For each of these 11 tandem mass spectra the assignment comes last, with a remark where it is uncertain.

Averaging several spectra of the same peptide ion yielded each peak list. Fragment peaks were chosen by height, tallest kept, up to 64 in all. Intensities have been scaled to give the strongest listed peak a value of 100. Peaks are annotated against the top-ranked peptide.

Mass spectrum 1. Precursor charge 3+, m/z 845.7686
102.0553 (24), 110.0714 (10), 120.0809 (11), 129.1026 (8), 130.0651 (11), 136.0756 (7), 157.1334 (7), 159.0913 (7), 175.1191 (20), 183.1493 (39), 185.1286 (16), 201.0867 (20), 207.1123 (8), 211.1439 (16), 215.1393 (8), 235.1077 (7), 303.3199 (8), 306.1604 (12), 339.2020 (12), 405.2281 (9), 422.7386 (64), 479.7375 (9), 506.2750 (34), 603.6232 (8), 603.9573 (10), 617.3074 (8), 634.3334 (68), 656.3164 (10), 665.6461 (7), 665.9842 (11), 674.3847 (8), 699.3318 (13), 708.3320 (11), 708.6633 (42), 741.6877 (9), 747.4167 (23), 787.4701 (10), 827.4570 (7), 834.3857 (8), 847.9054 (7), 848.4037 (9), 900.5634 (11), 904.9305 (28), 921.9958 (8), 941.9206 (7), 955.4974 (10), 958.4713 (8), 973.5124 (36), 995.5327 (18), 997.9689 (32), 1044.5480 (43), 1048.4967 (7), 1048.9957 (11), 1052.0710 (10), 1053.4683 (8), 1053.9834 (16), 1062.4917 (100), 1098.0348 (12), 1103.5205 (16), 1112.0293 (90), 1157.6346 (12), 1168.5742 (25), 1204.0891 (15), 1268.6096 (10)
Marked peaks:
* 175.1191 = y1 +R
* 306.1604 = y2 +M
* 405.2281 = y3 +V
* 506.2750 = y4 +T
* 634.3334 = y5 +Q
* 747.4167 = y6 +I
* 422.7386 = y7++ +P
* 973.5124 = y8 +E
* 1044.5480 = y9 +A
* 1157.6346 = y10 +L
* 617.3074 = y5-NH3
* 955.4974 = y8-H2O
* 339.2020 = int(PIQ)
* 102.0553 = imm. E
* 110.0714 = imm. H
* 159.0913 = imm. W
Match: LLEELDHNWEVLAEPIQTVMR
Probability: 99%
Monoisotopic mass: 2534.2839 Da
Cleavages seen: 10 of 20

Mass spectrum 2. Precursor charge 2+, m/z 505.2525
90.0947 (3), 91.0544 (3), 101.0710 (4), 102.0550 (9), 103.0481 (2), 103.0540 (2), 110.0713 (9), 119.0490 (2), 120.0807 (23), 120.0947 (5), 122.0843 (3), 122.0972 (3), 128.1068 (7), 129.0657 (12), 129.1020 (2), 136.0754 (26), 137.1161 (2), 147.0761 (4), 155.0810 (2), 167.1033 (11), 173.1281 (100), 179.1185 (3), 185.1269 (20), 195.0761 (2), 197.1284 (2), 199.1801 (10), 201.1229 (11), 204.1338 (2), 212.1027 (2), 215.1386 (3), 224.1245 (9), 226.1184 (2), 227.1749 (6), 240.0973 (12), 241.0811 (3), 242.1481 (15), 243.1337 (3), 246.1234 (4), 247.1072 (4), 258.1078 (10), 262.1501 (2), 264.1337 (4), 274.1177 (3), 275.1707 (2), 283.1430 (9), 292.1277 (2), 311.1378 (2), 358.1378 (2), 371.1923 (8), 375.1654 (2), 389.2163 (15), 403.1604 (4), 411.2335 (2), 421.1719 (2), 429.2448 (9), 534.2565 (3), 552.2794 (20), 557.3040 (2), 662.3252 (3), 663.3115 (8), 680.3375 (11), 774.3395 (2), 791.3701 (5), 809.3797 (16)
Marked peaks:
* 185.1269 = y1 +R[+10.0083]
* 242.1481 = y2 +G
* 389.2163 = y3 +F
* 552.2794 = y4 +Y
* 680.3375 = y5 +Q
* 809.3797 = y6 +E
* 201.1229 = b2 +SL
* 663.3115 = y5-NH3
* 791.3701 = y6-H2O
* 173.1281 = a2
* 215.1386 = int(LE-CO)
* 240.0973 = int(EQ-H2O)
* 243.1337 = int(LE)
* 258.1078 = int(EQ)
* 264.1337 = int(QY-CO)
* 283.1430 = int(YF-CO)
* 292.1277 = int(QY)
* 311.1378 = int(YF)
* 371.1923 = int(LEQ)
* 403.1604 = int(EQY-H2O)
* 421.1719 = int(EQY)
* 534.2565 = int(LEQY)
* 101.0710 = imm. Q
* 102.0550 = imm. E
* 120.0807 = imm. F
* 136.0754 = imm. Y
Match: SLEQYFGR[+10.0083]
Probability: 99%
Monoisotopic mass: 1008.4904 Da
Cleavages seen: 6 of 7

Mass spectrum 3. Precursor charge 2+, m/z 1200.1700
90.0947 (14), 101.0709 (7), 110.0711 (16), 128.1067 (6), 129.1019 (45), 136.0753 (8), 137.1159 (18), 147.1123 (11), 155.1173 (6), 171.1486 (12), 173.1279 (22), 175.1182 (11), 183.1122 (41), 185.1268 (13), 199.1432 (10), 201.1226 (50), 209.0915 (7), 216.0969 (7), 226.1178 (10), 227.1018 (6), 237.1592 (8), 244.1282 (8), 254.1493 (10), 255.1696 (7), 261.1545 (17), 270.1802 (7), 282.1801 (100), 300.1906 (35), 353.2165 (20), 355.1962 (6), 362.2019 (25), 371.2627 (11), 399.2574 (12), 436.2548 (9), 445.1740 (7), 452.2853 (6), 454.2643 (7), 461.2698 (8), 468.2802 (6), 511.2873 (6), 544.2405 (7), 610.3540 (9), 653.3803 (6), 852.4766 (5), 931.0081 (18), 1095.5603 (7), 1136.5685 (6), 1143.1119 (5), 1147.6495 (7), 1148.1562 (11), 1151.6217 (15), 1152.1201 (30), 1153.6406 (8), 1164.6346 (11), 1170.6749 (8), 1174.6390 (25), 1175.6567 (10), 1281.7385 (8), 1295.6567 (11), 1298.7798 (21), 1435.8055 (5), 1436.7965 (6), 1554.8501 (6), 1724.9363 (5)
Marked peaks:
* 147.1123 = y1 +K
* 261.1545 = y2 +N
* 362.2019 = y3 +T
* 461.2698 = y4 +V
* 1170.6749 = y10
* 1298.7798 = y11 +K
* 201.1226 = b2 +VT
* 300.1906 = b3 +V
* 399.2574 = b4 +V
* 1724.9363 = b16
* 129.1019 = y1-H2O
* 244.1282 = y2-NH3
* 1281.7385 = y11-NH3
* 183.1122 = b2-H2O
* 282.1801 = b3-H2O
* 452.2853 = b5-H2O
* 610.3540 = b7-H2O
* 173.1279 = a2
* 371.2627 = a4
* 171.1486 = int(VV-CO)
* 199.1432 = int(VV)
* 209.0915 = int(PE-H2O)
* 216.0969 = int(TN)
* 227.1018 = int(PE)
* 270.1802 = int(VVA)
* 653.3803 = int(PEITLV)
Match: VTVVATGIGM[+57.0215]DKRPEITLVTNK
Probability: 75%
Other possibilities: VTVVATGIGMD[+57.0215]KRPEITLVTNK (10%)
The peaks do not settle the modification site.

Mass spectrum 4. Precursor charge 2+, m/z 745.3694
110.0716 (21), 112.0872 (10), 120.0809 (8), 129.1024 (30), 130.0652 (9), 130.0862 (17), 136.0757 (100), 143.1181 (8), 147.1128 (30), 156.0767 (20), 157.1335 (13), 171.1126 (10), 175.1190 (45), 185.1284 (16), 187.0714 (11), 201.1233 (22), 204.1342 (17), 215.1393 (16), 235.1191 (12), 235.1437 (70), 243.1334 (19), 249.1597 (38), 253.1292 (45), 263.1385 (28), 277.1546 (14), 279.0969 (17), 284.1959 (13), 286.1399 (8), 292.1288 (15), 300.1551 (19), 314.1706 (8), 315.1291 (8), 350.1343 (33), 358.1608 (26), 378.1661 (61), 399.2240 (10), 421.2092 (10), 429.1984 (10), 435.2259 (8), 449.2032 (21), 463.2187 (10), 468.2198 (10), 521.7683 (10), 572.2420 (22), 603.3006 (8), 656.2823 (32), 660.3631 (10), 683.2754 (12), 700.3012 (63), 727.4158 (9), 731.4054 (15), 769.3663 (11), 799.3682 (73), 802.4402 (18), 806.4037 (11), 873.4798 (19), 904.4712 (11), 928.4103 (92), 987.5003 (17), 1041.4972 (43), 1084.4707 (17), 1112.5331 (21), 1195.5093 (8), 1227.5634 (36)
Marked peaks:
* 147.1128 = y1 +K
* 660.3631 = y7
* 731.4054 = y8 +A
* 802.4402 = y9 +A
* 873.4798 = y10 +A
* 243.1334 = b2 +LE
* 358.1608 = b3 +D
* 129.1024 = y1-H2O
* 130.0862 = y1-NH3
* 215.1393 = a2
Match: LEDMQAAAAANVGTK
Probability: 90%
Monoisotopic mass: 1488.7242 Da
Cleavages seen: 7 of 14

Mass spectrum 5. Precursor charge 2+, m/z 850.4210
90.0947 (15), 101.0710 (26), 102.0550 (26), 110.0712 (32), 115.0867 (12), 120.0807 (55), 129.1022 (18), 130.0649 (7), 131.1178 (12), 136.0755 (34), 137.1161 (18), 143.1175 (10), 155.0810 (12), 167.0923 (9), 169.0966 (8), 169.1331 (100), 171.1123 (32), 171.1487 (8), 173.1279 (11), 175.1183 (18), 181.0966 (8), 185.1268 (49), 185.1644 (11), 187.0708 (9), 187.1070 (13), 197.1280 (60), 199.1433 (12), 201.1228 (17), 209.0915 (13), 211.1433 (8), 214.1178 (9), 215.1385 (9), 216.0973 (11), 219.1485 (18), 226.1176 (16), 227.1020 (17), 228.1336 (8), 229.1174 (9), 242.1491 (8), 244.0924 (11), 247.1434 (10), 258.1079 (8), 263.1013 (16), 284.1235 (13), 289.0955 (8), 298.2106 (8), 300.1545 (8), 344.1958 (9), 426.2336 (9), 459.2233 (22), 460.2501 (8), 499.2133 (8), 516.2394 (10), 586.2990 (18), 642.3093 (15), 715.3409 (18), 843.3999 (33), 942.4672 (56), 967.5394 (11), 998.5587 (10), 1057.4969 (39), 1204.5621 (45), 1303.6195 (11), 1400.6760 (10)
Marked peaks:
* 185.1268 = y1 +R[+10.0083]
* 298.2106 = y2 +I
* 586.2990 = y4 +C[+57.0215]Q
* 715.3409 = y5 +E
* 843.3999 = y6 +Q
* 942.4672 = y7 +V
* 1057.4969 = y8 +D
* 1204.5621 = y9 +F
* 1303.6195 = y10 +V
* 1400.6760 = y11 +P
* 171.1123 = b2 +LG
* 300.1545 = b3 +E
* 143.1175 = a2
* 284.1235 = int(GEP)
* 344.1958 = int(PVF)
* 459.2233 = int(PVFD)
* 101.0710 = imm. Q
* 102.0550 = imm. E
* 120.0807 = imm. F
Match: LGEPVFDVQEC[+57.0215]QIR[+10.0083]
Probability: 99%
Monoisotopic mass: 1698.8275 Da
Cleavages seen: 11 of 13

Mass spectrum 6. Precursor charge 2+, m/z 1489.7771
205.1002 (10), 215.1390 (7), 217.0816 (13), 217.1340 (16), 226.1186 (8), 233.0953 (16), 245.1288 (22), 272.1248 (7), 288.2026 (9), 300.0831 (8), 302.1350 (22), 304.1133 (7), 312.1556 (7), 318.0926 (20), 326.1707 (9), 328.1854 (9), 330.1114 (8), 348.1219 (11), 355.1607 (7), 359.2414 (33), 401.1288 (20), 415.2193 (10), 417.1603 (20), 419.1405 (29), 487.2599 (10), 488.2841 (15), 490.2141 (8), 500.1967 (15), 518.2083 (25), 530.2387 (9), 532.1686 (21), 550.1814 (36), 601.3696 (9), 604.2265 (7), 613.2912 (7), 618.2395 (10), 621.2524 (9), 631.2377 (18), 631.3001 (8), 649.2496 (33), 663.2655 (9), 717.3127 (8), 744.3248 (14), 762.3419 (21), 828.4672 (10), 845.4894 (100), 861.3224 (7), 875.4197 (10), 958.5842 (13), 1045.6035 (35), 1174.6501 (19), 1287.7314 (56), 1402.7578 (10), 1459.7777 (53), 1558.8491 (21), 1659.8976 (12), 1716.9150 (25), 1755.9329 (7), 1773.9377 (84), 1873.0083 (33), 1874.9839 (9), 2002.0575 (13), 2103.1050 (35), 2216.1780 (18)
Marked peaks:
* 288.2026 = y2 +IR
* 359.2414 = y3 +A
* 488.2841 = y4 +E
* 601.3696 = y5 +L
* 845.4894 = y7 +PF
* 958.5842 = y8 +L
* 1045.6035 = y9 +S
* 1174.6501 = y10 +E
* 1287.7314 = y11 +I
* 1402.7578 = y12 +D
* 1459.7777 = y13 +G
* 1558.8491 = y14 +V
* 1659.8976 = y15 +T
* 1716.9150 = y16 +G
* 1773.9377 = y17 +G
* 828.4672 = y7-NH3
* 1755.9329 = y17-H2O
* 217.0816 = int(ES)
* 217.1340 = int(PF-CO)
* 245.1288 = int(PF)
* 272.1248 = int(VGD)
* 487.2599 = int(PFLE)
Match: GGEGHDVVLVEIGGTVGDIESLPFLEAIR
Probability: 99%
Monoisotopic mass: 2977.5397 Da
Cleavages seen: 15 of 28

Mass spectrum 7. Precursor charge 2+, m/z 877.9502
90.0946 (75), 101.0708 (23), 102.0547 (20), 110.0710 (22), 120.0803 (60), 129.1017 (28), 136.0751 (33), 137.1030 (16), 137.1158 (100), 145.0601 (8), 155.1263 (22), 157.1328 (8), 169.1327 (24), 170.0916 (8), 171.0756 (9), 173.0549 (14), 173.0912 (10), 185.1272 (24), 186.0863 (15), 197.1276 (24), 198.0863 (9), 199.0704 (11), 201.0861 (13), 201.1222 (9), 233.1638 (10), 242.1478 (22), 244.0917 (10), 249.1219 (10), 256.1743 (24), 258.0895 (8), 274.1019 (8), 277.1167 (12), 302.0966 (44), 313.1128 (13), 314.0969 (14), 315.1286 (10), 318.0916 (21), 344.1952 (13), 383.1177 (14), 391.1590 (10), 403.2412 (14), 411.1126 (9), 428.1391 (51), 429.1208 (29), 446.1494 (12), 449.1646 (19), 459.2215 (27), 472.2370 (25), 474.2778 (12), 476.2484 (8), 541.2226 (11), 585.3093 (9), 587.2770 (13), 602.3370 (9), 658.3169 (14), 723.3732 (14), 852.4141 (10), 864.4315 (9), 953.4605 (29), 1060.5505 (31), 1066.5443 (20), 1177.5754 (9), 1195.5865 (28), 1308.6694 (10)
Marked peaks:
* 155.1263 = y1 +K[+8.0142]
* 256.1743 = y2 +T
* 403.2412 = y3 +F
* 474.2778 = y4 +A
* 602.3370 = y5 +Q
* 864.4315 = y7 +FD
* 1060.5505 = y9 +PV
* 446.1494 = b4
* 137.1158 = y1-H2O
* 585.3093 = y5-NH3
* 198.0863 = b2-H2O
* 199.0704 = b2-NH3
* 313.1128 = b3-H2O
* 314.0969 = b3-NH3
* 428.1391 = b4-H2O
* 429.1208 = b4-NH3
* 541.2226 = b5-H2O
* 101.0708 = a1
* 315.1286 = int(DQA)
* 318.0916 = int(SDD)
* 344.1952 = int(PVF)
* 391.1590 = int(FDQ)
* 459.2215 = int(PVFD)
* 587.2770 = int(PVFDQ)
* 658.3169 = int(PVFDQA)
* 120.0803 = imm. F
Match: QSDDLK[+8.0142]PVFDQAFTK[+8.0142]
Probability: 99%
Monoisotopic mass: 1753.8858 Da
Cleavages seen: 8 of 14

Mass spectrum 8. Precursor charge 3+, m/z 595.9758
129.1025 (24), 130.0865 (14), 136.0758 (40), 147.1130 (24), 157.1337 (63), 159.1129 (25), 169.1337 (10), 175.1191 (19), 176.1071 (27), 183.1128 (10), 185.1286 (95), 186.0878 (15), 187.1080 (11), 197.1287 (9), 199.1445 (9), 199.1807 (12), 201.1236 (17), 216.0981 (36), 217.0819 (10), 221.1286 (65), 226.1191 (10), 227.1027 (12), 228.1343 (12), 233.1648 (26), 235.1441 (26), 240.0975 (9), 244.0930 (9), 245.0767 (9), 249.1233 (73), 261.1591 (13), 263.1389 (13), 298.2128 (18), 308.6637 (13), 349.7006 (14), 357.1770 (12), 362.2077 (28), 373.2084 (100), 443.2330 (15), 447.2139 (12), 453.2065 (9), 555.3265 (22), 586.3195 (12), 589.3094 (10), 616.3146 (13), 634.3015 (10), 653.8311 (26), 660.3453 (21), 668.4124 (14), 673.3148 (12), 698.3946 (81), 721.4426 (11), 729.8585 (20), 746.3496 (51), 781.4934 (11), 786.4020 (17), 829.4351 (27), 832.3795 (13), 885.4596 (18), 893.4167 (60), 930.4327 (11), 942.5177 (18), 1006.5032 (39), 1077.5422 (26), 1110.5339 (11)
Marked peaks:
* 147.1130 = y1 +K
* 555.3265 = y5
* 668.4124 = y6 +I
* 781.4934 = y7 +L
* 249.1233 = b2 +FT
* 129.1025 = y1-H2O
* 130.0865 = y1-NH3
* 221.1286 = a2
Match: FTDEQQQQLIGHLTK
Probability: 90%
Monoisotopic mass: 1784.9057 Da
Cleavages seen: 5 of 14

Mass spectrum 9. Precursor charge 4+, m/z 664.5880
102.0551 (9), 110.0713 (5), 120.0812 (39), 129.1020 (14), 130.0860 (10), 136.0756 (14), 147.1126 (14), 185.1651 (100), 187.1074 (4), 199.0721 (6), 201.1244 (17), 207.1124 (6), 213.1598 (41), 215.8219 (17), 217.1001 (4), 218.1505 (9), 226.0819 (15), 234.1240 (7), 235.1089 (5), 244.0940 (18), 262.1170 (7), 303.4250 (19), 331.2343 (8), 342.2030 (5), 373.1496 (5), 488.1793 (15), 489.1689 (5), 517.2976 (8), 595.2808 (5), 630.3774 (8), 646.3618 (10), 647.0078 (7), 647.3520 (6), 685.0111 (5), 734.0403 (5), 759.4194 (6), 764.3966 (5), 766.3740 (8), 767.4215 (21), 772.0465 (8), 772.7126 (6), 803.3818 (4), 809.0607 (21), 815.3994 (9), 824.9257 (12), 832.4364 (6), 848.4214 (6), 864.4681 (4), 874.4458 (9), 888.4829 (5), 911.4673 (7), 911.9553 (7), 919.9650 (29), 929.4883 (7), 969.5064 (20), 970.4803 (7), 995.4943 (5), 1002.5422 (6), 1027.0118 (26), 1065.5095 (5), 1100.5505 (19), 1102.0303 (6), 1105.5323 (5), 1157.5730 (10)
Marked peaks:
* 147.1126 = y1 +K
* 218.1505 = y2 +A
* 331.2343 = y3 +I
* 517.2976 = y5 +GE
* 630.3774 = y6 +L
* 759.4194 = y7 +E
* 874.4458 = y8 +D
* 1002.5422 = y9 +K
* 767.4215 = y13++
* 824.9257 = y14++ +D
* 919.9650 = y15++ +W[+3.9949]
* 969.5064 = y16++ +V
* 1027.0118 = y17++ +D
* 685.0111 = y17+++
* 1100.5505 = y18++ +F
* 734.0403 = y18+++
* 1157.5730 = y19++ +N
* 772.0465 = y19+++
* 213.1598 = b2 +IV
* 342.2030 = b3 +E
* 129.1020 = y1-H2O
* 130.0860 = y1-NH3
* 201.1244 = y2-NH3
* 911.4673 = y15-NH3++
* 185.1651 = a2
* 226.0819 = int(EN-H2O)
* 234.1240 = int(NF-CO)
* 244.0940 = int(EN)
* 262.1170 = int(NF)
* 102.0551 = imm. E
* 120.0812 = imm. F
* 911.9553 = y15-NH3++ isotope
Match: IVENFDVW[+3.9949]DFRLDKDELGEIAK
Probability: 99%
Monoisotopic mass: 2654.3228 Da
Cleavages seen: 16 of 21

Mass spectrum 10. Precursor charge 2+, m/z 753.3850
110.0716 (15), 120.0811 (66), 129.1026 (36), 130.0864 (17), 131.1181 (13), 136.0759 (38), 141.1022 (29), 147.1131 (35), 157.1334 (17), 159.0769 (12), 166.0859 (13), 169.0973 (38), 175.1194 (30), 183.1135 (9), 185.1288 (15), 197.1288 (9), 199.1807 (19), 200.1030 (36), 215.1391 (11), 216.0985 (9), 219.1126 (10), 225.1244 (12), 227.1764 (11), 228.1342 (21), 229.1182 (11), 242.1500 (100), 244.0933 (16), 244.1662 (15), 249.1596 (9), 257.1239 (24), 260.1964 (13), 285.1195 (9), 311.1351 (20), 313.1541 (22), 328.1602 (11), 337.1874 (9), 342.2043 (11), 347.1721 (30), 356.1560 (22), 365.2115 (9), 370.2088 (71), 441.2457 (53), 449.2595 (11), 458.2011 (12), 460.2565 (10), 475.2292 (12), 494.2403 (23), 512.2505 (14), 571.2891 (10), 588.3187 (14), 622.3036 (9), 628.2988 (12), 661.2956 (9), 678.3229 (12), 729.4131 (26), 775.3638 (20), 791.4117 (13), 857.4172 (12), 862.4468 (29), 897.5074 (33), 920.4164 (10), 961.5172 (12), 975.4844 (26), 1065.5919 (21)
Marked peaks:
* 175.1194 = y1 +R
* 460.2565 = y4 +EGV
* 678.3229 = y6 +SM
* 791.4117 = y7 +L
* 862.4468 = y8 +A
* 961.5172 = y9 +V
* 185.1288 = b2 +LA
* 661.2956 = y6-NH3
* 157.1334 = a2
Match: LADGSTVALSMEGVR
Probability: 90%
Monoisotopic mass: 1504.7555 Da
Cleavages seen: 7 of 14

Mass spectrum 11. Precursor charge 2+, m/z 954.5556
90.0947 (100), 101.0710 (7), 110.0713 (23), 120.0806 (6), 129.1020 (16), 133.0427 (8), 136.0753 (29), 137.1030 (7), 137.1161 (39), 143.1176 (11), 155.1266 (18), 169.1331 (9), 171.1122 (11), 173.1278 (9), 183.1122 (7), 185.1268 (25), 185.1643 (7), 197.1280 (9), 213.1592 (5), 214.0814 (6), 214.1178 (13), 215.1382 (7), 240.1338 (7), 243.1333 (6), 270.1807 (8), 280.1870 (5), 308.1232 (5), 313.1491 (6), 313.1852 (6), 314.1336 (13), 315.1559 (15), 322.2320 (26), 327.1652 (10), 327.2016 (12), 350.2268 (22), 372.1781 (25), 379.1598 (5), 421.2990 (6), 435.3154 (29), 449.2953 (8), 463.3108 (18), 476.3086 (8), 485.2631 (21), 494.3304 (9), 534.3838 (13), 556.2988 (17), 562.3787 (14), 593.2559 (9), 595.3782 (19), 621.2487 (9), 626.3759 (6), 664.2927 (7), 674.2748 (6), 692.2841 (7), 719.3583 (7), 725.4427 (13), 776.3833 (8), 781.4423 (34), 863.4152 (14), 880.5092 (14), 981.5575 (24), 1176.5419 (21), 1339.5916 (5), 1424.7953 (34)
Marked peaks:
* 185.1268 = y1 +R[+10.0083]
* 494.3304 = y4 +PVI
* 595.3782 = y5 +T
* 781.4423 = y7 +GE
* 880.5092 = y8 +V
* 981.5575 = y9 +T
* 1424.7953 = y14
* 243.1333 = b2 +EL
* 215.1382 = a2
Match: ELIKLSGSVTVGETPVIR[+10.0083]
Probability: 90%
Monoisotopic mass: 1907.0967 Da
Cleavages seen: 8 of 17

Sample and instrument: Source species: Escherichia coli. Fragmentation: HCD.